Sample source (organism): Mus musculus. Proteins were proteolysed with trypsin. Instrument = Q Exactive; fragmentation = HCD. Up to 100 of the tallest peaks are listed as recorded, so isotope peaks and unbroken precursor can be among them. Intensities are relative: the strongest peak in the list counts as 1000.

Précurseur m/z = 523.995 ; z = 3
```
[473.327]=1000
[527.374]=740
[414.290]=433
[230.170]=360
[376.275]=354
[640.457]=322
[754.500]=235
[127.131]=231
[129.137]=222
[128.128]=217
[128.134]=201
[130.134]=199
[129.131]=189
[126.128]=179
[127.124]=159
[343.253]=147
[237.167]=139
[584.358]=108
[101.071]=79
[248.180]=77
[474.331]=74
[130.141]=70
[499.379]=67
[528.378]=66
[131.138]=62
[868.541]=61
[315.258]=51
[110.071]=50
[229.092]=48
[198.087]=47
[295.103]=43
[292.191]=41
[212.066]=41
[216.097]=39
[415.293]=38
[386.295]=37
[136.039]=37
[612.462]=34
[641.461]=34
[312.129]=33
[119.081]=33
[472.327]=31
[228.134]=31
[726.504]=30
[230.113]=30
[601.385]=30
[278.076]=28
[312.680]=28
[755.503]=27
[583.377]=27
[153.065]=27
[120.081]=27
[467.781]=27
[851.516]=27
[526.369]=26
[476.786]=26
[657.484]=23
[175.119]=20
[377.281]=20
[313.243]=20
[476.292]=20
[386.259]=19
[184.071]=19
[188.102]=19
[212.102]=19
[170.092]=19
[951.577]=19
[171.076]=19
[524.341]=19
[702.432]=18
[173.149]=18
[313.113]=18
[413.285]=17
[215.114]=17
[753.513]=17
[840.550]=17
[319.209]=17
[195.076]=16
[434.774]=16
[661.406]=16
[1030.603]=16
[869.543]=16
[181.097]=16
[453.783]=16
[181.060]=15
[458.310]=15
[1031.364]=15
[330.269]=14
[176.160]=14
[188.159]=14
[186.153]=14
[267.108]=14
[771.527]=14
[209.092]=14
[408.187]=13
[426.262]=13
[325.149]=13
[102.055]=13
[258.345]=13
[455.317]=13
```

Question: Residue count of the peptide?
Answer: It has 10 residues.

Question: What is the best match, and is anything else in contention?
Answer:
  [+229.1629]-LALLNNTQPK[+229.1629], probability 99%

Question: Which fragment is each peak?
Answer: {"101.071": "immonium Q", "126.128": "tag reporter", "127.124": "tag reporter", "127.131": "tag reporter", "128.128": "tag reporter", "128.134": "tag reporter", "129.131": "tag reporter", "129.137": "tag reporter", "130.134": "tag reporter", "130.141": "tag reporter", "131.138": "tag reporter", "188.102": "internal-NT-CO", "198.087": "internal-NT-H2O", "212.102": "internal-TQ-H2O", "216.097": "internal-NT", "228.134": "internal-LN", "229.092": "internal-NN", "230.113": "internal-TQ", "230.170": "whole tag", "237.167": "y2++", "315.258": "a1", "343.253": "b1", "376.275": "y1", "377.281": "y1 isotope", "386.295": "a2", "414.290": "b2", "415.293": "b2 isotope", "455.317": "y2-H2O", "473.327": "y2", "474.331": "y2 isotope", "499.379": "a3", "527.374": "b3", "528.378": "b3 isotope", "583.377": "y3-H2O", "584.358": "y3-NH3", "601.385": "y3", "612.462": "a4", "640.457": "b4", "641.461": "b4 isotope", "702.432": "y4", "726.504": "a5", "754.500": "b5", "755.503": "b5 isotope", "840.550": "a6", "851.516": "b6-NH3", "868.541": "b6", "869.543": "b6 isotope", "951.577": "b7-H2O"}

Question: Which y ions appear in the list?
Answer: y1, y2, y3 and y4.

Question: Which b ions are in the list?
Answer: b1, b2, b3, b4, b5 and b6.

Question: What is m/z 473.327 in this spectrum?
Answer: The ion y2 gives the peak at m/z 473.327; it corresponds to the last 2 residues (PK), charge 1+.

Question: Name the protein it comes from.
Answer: Superkiller complex protein 3 (Skic3, F8VPK0), residues 1285 to 1294.